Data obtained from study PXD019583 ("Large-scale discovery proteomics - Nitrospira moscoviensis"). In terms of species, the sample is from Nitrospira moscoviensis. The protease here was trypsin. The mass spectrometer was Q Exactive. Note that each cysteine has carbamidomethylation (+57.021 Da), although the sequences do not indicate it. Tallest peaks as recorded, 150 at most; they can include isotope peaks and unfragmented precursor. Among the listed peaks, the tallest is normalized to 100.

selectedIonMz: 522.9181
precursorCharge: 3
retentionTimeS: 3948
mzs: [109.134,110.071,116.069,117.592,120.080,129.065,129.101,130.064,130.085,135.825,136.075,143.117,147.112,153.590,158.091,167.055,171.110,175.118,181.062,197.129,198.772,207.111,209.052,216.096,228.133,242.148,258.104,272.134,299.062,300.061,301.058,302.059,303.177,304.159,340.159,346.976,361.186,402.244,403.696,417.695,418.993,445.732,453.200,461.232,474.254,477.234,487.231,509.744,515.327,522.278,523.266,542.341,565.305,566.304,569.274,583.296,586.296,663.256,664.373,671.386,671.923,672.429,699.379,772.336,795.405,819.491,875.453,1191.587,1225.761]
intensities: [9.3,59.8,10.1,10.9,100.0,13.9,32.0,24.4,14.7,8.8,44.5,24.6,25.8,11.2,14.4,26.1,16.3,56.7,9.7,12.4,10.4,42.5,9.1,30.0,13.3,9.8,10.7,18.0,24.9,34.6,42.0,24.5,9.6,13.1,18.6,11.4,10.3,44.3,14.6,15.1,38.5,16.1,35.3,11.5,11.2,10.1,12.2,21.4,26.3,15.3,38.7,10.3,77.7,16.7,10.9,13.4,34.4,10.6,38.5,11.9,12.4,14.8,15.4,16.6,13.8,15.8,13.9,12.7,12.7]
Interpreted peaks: Imm-F (120.08), Imm-Y (136.08), y1-NH3 (158.09), y1 (175.12), y2-NH3 (272.13), y3 (402.24), y4 (565.31), y4 iso1 (566.30), y5 (664.37), b6 (772.34), y6 (795.41)
Putative IDs:
- M[Oxidation]KDYFAMVYLNR - good
Calculated mass: 1565.7371 Da | Bond coverage: 5 of 11 | Neutral mass: 1565.732 Da | Order not fixed by the main ion series: M1-A6, L10-N11